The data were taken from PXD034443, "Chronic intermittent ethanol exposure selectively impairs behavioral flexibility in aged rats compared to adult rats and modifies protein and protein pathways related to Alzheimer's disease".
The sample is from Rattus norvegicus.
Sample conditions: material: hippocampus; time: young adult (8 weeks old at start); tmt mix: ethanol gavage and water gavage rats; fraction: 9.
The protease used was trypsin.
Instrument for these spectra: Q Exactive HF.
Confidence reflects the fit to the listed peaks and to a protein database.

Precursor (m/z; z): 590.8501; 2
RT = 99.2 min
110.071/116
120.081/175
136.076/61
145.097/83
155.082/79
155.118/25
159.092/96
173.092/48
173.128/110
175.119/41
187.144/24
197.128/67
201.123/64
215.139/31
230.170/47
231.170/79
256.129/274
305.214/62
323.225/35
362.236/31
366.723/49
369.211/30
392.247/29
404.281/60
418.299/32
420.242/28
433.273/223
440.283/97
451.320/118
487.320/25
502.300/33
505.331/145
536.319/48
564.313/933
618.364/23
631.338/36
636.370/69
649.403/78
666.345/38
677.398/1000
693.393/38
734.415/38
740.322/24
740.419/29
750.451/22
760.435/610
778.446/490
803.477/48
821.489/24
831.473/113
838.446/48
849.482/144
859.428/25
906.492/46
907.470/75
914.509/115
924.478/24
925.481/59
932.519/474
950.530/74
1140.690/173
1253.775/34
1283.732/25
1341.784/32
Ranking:
* [TMTpro]-GAMLTATVL (99%)
PTMs: a TMTpro tag on the N-terminus | Chemical formula: C46[13C]7H94N10[15N]2O15S | Error: -0.1 ppm | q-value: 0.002 | Neutral mass: 1179.686 Da | Order not shown by the fragments: V8-L9
Explained peaks: 145.097 TA-CO internal, 155.082 TA-H2O internal, 173.092 TA internal, 173.128 TV-CO internal, 187.144 LT-CO internal, 197.128 LT-H2O internal, 201.123 TV internal, 215.139 LT internal, 231.170 y2+, 305.214 cleaved tag, 362.236 b1+, 433.273 b2+, 536.319 a3+, 564.313 b3+, 649.403 a4+, 677.398 b4+, 750.451 a5+, 760.435 b5-H2O+, 778.446 b5+, 821.489 a6+, 831.473 b6-H2O+, 849.482 b6+, 932.519 b7-H2O+, 950.530 b7+